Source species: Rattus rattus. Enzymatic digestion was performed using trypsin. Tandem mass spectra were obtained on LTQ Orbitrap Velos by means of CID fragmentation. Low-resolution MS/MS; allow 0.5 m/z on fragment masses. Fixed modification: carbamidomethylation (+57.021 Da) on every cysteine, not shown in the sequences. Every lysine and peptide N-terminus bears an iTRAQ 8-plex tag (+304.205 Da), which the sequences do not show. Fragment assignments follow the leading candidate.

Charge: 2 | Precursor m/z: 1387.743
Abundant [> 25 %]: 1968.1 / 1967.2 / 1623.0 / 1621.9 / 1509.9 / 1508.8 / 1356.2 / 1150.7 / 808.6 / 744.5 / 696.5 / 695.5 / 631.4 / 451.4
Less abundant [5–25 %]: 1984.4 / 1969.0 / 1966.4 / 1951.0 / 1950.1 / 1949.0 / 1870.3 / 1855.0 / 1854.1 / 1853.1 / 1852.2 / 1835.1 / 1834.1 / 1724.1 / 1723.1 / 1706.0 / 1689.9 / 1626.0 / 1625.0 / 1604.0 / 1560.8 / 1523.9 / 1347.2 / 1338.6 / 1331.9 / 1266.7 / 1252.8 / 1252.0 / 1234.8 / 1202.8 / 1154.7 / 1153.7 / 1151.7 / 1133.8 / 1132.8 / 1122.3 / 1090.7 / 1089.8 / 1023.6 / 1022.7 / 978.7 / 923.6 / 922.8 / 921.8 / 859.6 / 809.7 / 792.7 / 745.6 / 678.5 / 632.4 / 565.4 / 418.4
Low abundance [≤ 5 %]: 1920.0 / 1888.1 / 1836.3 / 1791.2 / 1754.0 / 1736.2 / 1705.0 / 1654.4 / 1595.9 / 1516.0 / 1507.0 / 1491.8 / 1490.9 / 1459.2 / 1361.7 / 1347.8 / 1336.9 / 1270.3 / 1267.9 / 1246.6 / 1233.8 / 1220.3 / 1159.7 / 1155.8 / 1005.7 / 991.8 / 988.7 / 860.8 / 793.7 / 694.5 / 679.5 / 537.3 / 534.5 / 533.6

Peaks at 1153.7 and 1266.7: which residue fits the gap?
Spacing 113.0 -> leucine or isoleucine (L/I), residue mass 113.1.

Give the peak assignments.
  418.4 b1
  451.4 y1
  565.4 b2
  678.5 b3
  679.5 b3 isotope
  695.5 y3
  696.5 y3 isotope
  792.7 b4
  793.7 b4 isotope
  808.6 y4
  809.7 y4 isotope
  921.8 b5
  923.6 y5
  1005.7 b6-NH3
  1022.7 b6
  1023.6 b6 isotope
  1132.8 b7-H2O
  1150.7 b7
  1151.7 b7 isotope
  1153.7 y7
  1154.7 y7 isotope
  1233.8 b8-H2O
  1234.8 b8-NH3
  1266.7 y8
  1267.9 y8 isotope
  1361.7 b9-H2O
  1490.9 b10-H2O
  1508.8 b10
  1509.9 b10 isotope
  1523.9 y10
  1604.0 b11-H2O
  1621.9 b11
  1623.0 b11 isotope
  1625.0 y11
  1626.0 y11 isotope
  1705.0 b12-H2O
  1706.0 b12-NH3
  1723.1 b12
  1724.1 b12 isotope
  1834.1 b13-H2O
  1835.1 b13-H2O isotope
  1852.2 b13
  1853.1 b13 isotope
  1949.0 b14-H2O
  1950.1 b14-NH3
  1951.0 b14-NH3 isotope
  1967.2 b14
  1968.1 b14 isotope

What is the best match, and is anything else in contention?
* LFLNETQTQEITEDIPM[Oxidation]K, probability 99%